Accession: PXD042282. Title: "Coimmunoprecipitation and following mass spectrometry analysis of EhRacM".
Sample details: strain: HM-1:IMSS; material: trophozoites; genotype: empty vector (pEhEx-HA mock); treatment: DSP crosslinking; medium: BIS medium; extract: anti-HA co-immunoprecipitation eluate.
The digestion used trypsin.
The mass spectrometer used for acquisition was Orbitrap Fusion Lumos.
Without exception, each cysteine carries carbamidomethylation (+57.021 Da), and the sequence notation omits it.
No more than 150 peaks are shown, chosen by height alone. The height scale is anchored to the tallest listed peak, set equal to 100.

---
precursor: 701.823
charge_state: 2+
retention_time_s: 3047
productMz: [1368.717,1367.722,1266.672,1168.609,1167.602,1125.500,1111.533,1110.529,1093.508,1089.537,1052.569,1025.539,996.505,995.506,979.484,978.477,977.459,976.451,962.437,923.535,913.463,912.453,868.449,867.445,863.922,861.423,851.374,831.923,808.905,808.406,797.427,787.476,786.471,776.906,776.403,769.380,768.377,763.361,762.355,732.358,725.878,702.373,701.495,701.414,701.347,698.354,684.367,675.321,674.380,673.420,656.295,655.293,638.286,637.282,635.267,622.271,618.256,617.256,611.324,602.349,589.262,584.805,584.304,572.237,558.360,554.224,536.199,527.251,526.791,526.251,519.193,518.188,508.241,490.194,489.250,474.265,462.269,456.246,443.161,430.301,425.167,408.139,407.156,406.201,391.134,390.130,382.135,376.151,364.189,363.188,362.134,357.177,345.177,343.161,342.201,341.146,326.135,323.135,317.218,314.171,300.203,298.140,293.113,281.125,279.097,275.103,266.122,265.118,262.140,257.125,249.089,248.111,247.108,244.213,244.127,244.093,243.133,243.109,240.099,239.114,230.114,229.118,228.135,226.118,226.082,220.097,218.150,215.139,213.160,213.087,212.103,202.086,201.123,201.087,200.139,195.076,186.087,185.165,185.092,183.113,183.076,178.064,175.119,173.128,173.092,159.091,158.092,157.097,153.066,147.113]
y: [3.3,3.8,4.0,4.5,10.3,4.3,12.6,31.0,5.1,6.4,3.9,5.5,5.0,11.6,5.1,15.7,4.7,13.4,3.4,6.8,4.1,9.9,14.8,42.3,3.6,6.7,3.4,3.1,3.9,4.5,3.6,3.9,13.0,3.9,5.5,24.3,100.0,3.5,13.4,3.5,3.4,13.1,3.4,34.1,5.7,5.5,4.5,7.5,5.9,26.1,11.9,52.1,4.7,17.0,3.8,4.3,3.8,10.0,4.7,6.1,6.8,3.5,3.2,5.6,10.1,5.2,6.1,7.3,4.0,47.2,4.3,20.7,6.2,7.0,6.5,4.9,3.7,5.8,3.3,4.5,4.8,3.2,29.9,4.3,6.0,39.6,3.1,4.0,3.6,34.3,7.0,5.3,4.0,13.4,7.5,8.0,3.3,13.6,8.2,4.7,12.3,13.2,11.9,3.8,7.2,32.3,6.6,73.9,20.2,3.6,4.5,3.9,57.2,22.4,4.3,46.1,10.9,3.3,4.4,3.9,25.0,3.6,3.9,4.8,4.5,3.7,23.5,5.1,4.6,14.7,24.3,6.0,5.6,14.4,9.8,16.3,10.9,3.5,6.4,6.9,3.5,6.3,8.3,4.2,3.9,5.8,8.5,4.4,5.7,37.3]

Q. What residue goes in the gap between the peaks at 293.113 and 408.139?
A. A gap of 115.026 fits aspartate (D), residue mass 115.027.

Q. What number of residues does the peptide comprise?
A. Its length is 11 residues.

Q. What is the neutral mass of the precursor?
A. M = (m/z − 1.00728) × 2 = 1401.631 Da.

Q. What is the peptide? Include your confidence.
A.
1) EYDQVIEYTDK | 0.99

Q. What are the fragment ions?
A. y1 147.113, int VI-CO 185.165, int QV-CO 200.139, int VI 213.160, int IE-CO 215.139, int QV 228.135, int IE 243.133, int DQ 244.093, y2-H2O 244.127, y2 262.140, a2 265.118, a2+i 266.122, b2-H2O 275.103, int YD 279.097, b2 293.113, int VIE 342.201, int DQV 343.161, y3-H2O 345.177, y3 363.188, y3+i 364.189, b3-H2O 390.130, b3-H2O+i 391.134, int YDQ 407.156, b3 408.139, int DQVI 456.246, y8-H2O^2 489.250, y4-H2O 508.241, b4-H2O 518.188, b4-H2O+i 519.193, y4 526.251, y4+i 527.251, b4 536.199, b5-H2O 617.256, b5-H2O+i 618.256, b5 635.267, y5-H2O 637.282, y5-H2O+i 638.286, y5 655.293, y5+i 656.295, y6 768.377, y6+i 769.380, y7 867.445, y7+i 868.449, y8-NH3 978.477, y8-NH3+i 979.484, y8 995.506, y8+i 996.505, y9-NH3 1093.508, y9 1110.529, y9+i 1111.533

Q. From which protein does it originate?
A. peptidylprolyl isomerase (EHI_178850, C4LUU9), residues 239 to 249; the same sequence is also encoded elsewhere (other genes: 1).